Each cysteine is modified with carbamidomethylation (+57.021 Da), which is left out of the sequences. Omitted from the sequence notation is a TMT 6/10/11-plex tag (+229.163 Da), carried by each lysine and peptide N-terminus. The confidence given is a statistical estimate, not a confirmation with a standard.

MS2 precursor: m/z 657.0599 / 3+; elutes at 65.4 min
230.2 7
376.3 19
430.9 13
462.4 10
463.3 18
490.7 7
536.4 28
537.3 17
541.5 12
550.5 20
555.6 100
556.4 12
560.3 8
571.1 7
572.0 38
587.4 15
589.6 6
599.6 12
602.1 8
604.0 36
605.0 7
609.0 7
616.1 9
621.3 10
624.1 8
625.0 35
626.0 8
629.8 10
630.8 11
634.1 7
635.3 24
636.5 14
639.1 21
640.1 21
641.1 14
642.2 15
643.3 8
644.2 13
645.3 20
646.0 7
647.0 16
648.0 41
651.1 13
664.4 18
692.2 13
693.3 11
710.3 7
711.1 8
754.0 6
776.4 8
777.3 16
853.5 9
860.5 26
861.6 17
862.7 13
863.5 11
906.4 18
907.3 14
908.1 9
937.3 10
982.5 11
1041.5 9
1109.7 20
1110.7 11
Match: KPAPAGEPVNSSK
Estimated probability: 0.99
Modified residues: only the fixed ones
Formula: C79[13C]12H152N19[15N]3O25
Precursor mass error: -1.7 ppm
Share of listed intensity explained: 37%
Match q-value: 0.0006
From protein: Histone-lysine N-methyltransferase, H3 lysine-79 specific (DOT1L, Q8TEK3)
Residues: 1228-1240
Protein's organism: Homo sapiens
Order not fixed by the main ion series: P2-A5
Annotated peaks:
* 376.3 = y1
* 463.3 = y2
* 664.4 = y4
* 860.5 = y6
* 430.9 = y6^2
* 692.2 = y12^2
* 587.4 = b1
* 462.4 = b5^2
* 490.7 = b6^2
* 1109.7 = b7
* 555.6 = b7^2
* 604.0 = b8^2
* 710.3 = b10^2
* 754.0 = b11^2
* 550.5 = y3 or y9-18^2
* 651.1 = precursor-18^3
* 861.6 = y6 isotope
* 1110.7 = b7 isotope

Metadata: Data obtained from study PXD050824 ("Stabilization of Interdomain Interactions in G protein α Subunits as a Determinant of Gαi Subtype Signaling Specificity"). This sample is of Homo sapiens origin. Digestion protease: trypsin. How were the spectra acquired? On Orbitrap Fusion, using CID. Fragment masses are of low resolution, good to about 0.5 m/z.